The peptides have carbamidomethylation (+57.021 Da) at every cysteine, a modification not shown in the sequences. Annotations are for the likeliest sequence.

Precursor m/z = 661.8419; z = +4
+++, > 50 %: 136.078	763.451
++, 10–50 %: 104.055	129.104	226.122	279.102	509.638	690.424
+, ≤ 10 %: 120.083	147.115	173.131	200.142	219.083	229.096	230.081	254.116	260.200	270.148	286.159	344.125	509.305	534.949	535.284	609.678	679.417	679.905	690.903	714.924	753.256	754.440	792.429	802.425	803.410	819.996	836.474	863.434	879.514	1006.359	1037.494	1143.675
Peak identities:
147.12  y1
260.20  y2
690.42  y6
1143.68  y10
679.42  y12^2
714.92  y13^2
763.45  y14^2
509.31  y14^3
820.00  y15^2
254.12  b3
1006.36  b9
129.10  y1-H2O
754.44  y14-H2O^2
226.12  a3
229.10  internal-NN
230.08  internal-DN
270.15  internal-PAT
279.10  internal-YD
344.13  internal-DNN
104.06  imm M
136.08  imm Y
509.64  y14^3 isotope
Likeliest peptide: N[Ammonia-loss]GVYDMDNNIPATITSHKPGYLIK (confidence 25%); or NGVYDMDN[Ammonia-loss]NIPATITSHKPGYLIK (confidence 5%); or NGVYDMDNN[Ammonia-loss]IPATITSHKPGYLIK (confidence 5%)
Precursor neutral mass: 2643.338 Da

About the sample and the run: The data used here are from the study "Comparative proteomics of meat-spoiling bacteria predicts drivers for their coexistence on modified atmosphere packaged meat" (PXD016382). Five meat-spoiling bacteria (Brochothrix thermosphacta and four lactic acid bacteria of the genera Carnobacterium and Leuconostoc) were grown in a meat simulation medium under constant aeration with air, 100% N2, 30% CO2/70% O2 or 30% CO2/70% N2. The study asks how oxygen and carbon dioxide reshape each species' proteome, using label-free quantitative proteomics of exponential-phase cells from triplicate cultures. Peptides were produced with trypsin as the protease. Fragmentation by HCD; spectra measured on Q Exactive HF-X.